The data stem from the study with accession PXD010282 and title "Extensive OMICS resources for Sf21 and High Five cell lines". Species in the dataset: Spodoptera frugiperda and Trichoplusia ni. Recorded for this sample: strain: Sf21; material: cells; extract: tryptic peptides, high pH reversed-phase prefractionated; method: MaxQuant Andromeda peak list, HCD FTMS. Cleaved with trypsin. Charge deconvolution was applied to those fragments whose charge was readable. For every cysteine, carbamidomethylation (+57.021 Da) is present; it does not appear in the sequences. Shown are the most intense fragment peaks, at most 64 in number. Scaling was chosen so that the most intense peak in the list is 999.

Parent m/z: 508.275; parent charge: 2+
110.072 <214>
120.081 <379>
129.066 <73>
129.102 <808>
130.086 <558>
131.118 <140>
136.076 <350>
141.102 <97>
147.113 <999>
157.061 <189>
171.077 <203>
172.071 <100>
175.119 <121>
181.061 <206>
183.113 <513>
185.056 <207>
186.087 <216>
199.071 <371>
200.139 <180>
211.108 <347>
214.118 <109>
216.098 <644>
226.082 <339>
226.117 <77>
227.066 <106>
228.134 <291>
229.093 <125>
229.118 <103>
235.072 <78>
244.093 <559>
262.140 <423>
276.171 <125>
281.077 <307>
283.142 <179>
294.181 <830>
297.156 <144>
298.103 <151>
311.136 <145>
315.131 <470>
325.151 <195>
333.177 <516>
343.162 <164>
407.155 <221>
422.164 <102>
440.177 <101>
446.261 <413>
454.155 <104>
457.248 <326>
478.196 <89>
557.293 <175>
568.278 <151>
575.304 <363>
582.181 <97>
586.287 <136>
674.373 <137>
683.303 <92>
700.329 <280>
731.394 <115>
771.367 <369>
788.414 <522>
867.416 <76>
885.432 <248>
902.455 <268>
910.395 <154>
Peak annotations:
- 147.113: y1 +K
- 262.140: y2 +D
- 333.177: y3 +A
- 446.261: y4 +L
- 575.304: y5 +E
- 674.373: y6 +V
- 731.394: y7 +G
- 788.414: y8 +G
- 902.455: y9 +N
- 228.134: b2 +LN
- 129.102: y1-H2O
- 130.086: y1-NH3
- 557.293: y5-H2O
- 885.432: y9-NH3
- 211.108: b2-NH3
- 325.151: b4-NH3
- 200.139: a2
- 214.118: internal GGV
- 229.093: internal NGG
- 343.162: internal GGVE
Proposed sequence: LNGGVELADK, probability 99%
Modified residues: none
Formula: C43H74N12O16
Calculated mass: 1014.5346 Da
Share of listed intensity explained: 41%
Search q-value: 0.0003
Neutral mass: 1014.535 Da
Residues whose order the peaks leave open: none